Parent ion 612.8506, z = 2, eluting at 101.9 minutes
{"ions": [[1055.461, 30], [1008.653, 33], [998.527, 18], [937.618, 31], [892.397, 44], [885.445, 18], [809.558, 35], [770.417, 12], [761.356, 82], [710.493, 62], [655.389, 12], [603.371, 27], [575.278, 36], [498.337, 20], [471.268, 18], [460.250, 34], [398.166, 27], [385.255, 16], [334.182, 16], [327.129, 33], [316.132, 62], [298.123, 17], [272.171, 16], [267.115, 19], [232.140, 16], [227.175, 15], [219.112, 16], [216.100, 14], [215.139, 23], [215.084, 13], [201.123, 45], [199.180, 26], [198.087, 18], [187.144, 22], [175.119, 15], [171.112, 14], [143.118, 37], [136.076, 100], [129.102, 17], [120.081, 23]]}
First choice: LLLDDLAPAQR [very likely]
Explained intensity: 12%
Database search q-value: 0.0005
Protein match: rRNA methyltransferase 1, mitochondrial (Mrm1, Q99J25)
Protein's organism: Mus musculus
Neutral mass: 1223.687 Da
Residues whose order the peaks leave open: L6-A7, P8-Q10
Marked peaks: 175.12 -> y1, 471.27 -> y4, 655.39 -> y6, 770.42 -> y7, 885.45 -> y8, 998.53 -> y9, 227.18 -> b2, 199.18 -> a2
Likely interfering peptide: QSAGAVVIILPR, charge 2, m/z 612.38; its peaks: 216.10 -> b2, 272.17 -> y2, 385.26 -> y3, 498.34 -> y4, 710.49 -> y6, 809.56 -> y7, 937.62 -> y9, 1008.65 -> y10

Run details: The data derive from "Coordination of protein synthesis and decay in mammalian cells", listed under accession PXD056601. This one is from Mus musculus. Protease used: trypsin. Spectra were recorded on Orbitrap Exploris 480 using HCD fragmentation.